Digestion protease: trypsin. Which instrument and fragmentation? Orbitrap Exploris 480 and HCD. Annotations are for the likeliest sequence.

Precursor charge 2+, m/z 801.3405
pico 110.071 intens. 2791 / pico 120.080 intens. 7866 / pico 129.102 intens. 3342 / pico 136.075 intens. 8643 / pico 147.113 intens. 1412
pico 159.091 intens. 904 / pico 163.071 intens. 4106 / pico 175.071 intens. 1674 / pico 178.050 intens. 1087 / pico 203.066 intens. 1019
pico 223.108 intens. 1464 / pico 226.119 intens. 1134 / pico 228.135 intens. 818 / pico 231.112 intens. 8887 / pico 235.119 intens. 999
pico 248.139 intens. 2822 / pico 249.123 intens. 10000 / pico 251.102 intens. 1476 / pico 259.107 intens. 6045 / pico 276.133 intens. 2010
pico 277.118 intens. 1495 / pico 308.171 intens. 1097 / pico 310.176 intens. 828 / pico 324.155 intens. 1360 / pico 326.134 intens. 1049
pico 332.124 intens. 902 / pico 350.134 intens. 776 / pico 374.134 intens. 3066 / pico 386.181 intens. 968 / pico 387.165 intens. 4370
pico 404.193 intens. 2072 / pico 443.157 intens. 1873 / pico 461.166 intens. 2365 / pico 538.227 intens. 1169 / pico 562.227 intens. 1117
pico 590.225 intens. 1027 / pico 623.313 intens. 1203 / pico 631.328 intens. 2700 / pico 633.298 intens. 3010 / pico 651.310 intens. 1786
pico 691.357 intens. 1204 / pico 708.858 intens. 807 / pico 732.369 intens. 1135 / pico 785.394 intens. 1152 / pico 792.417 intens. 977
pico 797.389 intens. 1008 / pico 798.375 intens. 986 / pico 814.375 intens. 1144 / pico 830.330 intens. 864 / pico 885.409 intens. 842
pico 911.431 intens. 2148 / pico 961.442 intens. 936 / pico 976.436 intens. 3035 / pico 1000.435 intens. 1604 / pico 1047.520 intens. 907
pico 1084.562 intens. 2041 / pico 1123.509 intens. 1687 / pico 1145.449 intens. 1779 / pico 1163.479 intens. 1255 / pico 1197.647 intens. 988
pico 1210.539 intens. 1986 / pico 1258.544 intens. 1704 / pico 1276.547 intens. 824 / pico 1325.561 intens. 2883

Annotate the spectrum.
y2+ +SG (163.071), y3+ +Y (326.134), y6+ +HGL (633.298), y7+ +V (732.369), y9+ +DE (976.436), y10+ +F (1123.509), y11+ +S (1210.539), y12+ +D (1325.561), b2+ +EF (277.118), b11+ (1276.547), b2-H2O+ (259.107), b3-H2O+ (374.134), b4-H2O+ (461.166), b10-H2O+ (1145.449), b11-H2O+ (1258.544), a2+ (249.123), internal DS-CO (175.071), internal DS (203.066), internal YS-CO (223.108), internal YS (251.102), internal HGL (308.171), internal FDS-H2O (332.124), internal FDS (350.134), imm H (110.071), imm F (120.080), imm Y (136.075)

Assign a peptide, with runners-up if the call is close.
#1 EFDSFDEVHGLYSG (prob. 0.99)

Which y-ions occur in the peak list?
y2, y3, y6, y7, y9, y10, y11 and y12.

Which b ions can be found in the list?
b2 and b11.

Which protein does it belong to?
Seed linoleate 9S-lipoxygenase-3 (LOX1.3, P09186, Glycine max), residues 300 to 313 (shared; other genes: 2).